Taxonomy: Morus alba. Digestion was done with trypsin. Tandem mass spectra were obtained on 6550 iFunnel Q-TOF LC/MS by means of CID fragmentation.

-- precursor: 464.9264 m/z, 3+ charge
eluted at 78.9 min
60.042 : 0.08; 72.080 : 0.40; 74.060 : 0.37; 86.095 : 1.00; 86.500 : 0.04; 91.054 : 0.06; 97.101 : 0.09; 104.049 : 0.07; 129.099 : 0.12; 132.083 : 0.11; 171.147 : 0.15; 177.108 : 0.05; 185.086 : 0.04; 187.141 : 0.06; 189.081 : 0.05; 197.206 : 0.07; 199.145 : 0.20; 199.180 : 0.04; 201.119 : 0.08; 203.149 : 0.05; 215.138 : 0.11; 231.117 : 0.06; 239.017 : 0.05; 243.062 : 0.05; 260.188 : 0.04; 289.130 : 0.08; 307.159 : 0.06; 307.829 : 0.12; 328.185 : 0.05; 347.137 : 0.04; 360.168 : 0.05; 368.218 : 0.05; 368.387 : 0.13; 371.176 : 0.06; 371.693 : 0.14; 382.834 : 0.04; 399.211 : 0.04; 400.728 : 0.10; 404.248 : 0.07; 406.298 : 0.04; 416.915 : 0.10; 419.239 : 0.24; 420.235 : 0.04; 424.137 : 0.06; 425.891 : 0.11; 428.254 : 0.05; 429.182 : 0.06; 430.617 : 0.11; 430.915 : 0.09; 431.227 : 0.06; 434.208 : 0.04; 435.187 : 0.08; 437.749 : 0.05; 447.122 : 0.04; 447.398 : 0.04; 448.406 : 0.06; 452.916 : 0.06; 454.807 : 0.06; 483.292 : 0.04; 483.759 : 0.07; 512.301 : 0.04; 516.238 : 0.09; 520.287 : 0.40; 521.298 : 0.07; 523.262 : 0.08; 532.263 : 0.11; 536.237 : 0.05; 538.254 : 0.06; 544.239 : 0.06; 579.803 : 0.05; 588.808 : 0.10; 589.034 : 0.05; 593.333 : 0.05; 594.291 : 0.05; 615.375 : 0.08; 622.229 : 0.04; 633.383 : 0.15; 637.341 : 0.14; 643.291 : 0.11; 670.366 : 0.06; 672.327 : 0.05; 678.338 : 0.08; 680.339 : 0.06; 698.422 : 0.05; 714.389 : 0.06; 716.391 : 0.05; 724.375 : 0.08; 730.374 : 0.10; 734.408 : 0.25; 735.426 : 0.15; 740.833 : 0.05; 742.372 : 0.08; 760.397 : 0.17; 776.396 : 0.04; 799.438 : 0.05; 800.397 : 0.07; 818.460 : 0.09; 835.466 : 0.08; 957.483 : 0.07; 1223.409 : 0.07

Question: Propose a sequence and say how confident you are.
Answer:
1. VVLDMTTLTIMR, very strong

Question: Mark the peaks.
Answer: 72.080 immonium V, 74.060 immonium T, 86.095 immonium L/I, 171.147 a2, 199.145 b2, 289.130 y2-NH3, 328.185 internal VLD, 419.239 y3, 483.759 y8^2+, 520.287 y4, 532.263 y9-H2O^2+, 588.808 y10-H2O^2+, 615.375 y5-H2O, 633.383 y5, 734.408 y6, 742.372 b7-H2O, 760.397 b7, 818.460 y7-NH3, 835.466 y7

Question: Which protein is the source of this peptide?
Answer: 26S protease regulatory subunit S10B-B-like protein (L484_000876, W9S5D2, Morus notabilis), residues 104 to 115; number of other genes with the same peptide: 1.

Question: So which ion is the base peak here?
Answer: The signal at m/z 86.095 is annotated immonium L/I: the immonium ion of leucine or isoleucine.

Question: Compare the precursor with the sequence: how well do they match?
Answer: Error in ppm: +4.1 (calculated m/z 464.9245).